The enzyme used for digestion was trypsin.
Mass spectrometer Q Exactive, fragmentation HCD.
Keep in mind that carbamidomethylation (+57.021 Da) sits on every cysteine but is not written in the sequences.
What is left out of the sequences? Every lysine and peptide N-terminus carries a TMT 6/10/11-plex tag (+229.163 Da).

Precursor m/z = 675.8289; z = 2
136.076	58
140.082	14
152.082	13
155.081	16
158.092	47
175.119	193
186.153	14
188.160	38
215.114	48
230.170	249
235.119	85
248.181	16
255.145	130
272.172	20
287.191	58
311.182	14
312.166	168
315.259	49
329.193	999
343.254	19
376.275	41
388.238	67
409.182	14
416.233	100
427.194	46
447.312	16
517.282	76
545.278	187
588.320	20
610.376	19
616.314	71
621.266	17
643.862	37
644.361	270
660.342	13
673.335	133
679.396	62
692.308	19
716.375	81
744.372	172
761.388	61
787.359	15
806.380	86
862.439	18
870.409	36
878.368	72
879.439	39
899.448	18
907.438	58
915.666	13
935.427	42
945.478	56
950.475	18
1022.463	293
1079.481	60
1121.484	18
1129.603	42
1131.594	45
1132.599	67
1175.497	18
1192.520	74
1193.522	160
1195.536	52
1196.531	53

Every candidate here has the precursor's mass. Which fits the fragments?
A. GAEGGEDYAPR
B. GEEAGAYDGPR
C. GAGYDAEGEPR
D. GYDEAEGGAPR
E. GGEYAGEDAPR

GEEAGAYDGPR, labeled B. How many b and y ions match? 4 for A, 14 for B, 4 for C, 4 for D and 4 for E.

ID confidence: 0.99
Peak labels: {"imm Y": 136.08, "int. GP": 155.08, "y1-NH3": 158.09, "y1": 175.12, "whole tag": 230.17, "y2-NH3": 255.15, "y2": 272.17, "b1": 287.19, "y3-H2O": 311.18, "y3-NH3": 312.17, "y3": 329.19, "a2": 388.24, "b2": 416.23, "y4-NH3": 427.19, "a3": 517.28, "b3": 545.28, "a4": 588.32, "b4": 616.31, "b5": 673.34, "a6": 716.38, "b6": 744.37, "y8": 806.38, "a7": 879.44, "b7": 907.44, "y9": 935.43, "b8": 1022.46, "b9": 1079.48}